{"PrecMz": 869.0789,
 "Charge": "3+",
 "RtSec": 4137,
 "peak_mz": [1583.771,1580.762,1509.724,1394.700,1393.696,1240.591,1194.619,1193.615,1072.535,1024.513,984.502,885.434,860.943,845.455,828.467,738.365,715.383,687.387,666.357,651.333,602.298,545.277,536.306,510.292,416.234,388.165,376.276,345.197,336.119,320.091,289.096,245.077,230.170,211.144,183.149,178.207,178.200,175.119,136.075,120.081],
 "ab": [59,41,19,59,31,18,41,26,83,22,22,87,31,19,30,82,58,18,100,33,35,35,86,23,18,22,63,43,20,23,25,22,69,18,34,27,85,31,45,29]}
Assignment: QC[Carbamidomethyl]VPILADEIYGDM[Oxidation]VFSDC[Carbamidomethyl]K[TMT6plex] 85%
Mods: carbamidomethylation on C2, oxidation on M14, carbamidomethylation on C19 and a TMT 6/10/11-plex tag on K20
Chemical formula: C110[13C]4H178N25[15N]O37S3
Calculated monoisotopic mass: 2604.2113 Da
Mass error: +1.4 ppm
Explained intensity: 39%
Cleavages seen: 8 of 19
Species: Mus musculus
Marked peaks:
m/z 120.081: Imm-F
m/z 136.075: Imm-Y
m/z 230.170: tag ion
m/z 289.096: b2
m/z 320.091: int GDM[Oxidation]
m/z 336.119: int YGD
m/z 376.276: y1
m/z 388.165: b3
m/z 510.292: int PILAD
m/z 536.306: y2
m/z 651.333: y3
m/z 738.365: y4
m/z 885.434: y5
m/z 984.502: y6

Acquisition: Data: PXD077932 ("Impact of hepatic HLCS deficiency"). In terms of species, the sample is from Mus musculus. Peptides were produced with trypsin as the protease. The peptide ions were fragmented by HCD; the mass spectrometer was Orbitrap Fusion Lumos.